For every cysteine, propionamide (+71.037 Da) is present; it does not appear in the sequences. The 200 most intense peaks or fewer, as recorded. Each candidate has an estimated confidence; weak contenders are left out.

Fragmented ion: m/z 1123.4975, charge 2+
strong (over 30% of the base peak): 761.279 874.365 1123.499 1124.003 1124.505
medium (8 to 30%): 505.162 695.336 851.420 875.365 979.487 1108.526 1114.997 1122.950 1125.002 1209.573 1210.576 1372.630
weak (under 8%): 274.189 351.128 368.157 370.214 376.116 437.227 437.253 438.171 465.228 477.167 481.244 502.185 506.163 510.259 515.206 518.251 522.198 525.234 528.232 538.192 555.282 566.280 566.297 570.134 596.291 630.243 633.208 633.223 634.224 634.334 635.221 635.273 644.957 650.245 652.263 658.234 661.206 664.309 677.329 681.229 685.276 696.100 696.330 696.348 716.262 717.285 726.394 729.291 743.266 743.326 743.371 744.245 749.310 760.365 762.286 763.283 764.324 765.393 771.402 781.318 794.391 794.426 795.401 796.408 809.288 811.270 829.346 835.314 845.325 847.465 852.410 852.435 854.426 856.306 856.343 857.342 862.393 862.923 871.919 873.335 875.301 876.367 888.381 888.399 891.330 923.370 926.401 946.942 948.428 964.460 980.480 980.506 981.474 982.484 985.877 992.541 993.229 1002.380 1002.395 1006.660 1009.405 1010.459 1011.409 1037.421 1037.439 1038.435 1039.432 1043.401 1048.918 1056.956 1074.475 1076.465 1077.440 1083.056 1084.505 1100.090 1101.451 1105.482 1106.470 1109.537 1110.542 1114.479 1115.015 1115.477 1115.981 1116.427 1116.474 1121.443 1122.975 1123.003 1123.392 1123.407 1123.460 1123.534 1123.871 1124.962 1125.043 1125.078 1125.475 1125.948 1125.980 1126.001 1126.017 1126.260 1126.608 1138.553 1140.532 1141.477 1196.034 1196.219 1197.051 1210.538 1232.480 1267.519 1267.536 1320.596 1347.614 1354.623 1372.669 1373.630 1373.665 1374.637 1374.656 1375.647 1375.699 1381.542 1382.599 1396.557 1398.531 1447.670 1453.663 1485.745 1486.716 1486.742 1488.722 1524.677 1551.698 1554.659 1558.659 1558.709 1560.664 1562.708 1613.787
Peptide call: MDEEQQIYTEQGVEEYVR
Reliability: 99%
Next best: none found
Modifications: none
Formula: C95H144N24O37S
Monoisotopic mass: 2244.9845 Da
Intensity explained: 59%
Cleavages seen: 14 of 17
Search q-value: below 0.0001
Protein match: Cytosolic 5'-nucleotidase 1A (NT5C1A, Q9BXI3)
Species: Homo sapiens
Neutral mass: 2244.980 Da
Order not shown by the fragments: M1-E3, V17-R18
Interpreted peaks:
* 274.189 = y2
* 437.253 = y3
* 566.297 = y4
* 695.336 = y5
* 794.391 = y6
* 851.420 = y7
* 979.487 = y8
* 1108.526 = y9
* 1209.573 = y10
* 1372.630 = y11
* 1485.745 = y12
* 743.371 = y12++
* 1613.787 = y13
* 376.116 = b3
* 505.162 = b4
* 633.223 = b5
* 761.279 = b6
* 874.365 = b7
* 1037.421 = b8
* 1267.519 = b10
* 1551.698 = b13
* 677.329 = y5-H2O
* 596.291 = y10-H2O++
* 1354.623 = y11-H2O
* 862.923 = y14-NH3++
* 743.266 = b6-H2O
* 744.245 = b6-NH3
* 856.343 = b7-H2O
* 857.342 = b7-NH3
* 1121.443 = b9-NH3
* 477.167 = a4
* 1114.479 = parent-H2O++
* 1114.997 = parent-NH3++
* 1123.499 = parent++
* 506.163 = b4 M+1
* 634.224 = b5 M+1
* 635.221 = b5 M+2
* 762.286 = b6 M+1
* 875.365 = b7 M+1
* 876.367 = b7 M+2
* 1109.537 = y9 M+1
* 1110.542 = y9 M+2
* 1124.003 = parent++ M+1
* 1124.505 = parent++ M+2
* 1125.002 = parent++ M+3
* 1210.576 = y10 M+1
* 1373.630 = y11 M+1
* 1374.637 = y11 M+2
* 1375.647 = y11 M+3
* 1486.742 = y12 M+1

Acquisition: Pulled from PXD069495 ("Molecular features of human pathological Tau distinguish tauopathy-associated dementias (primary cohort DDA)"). The sample derives from Homo sapiens. Digestion: trypsin. For these measurements the instrument was timsTOF Pro.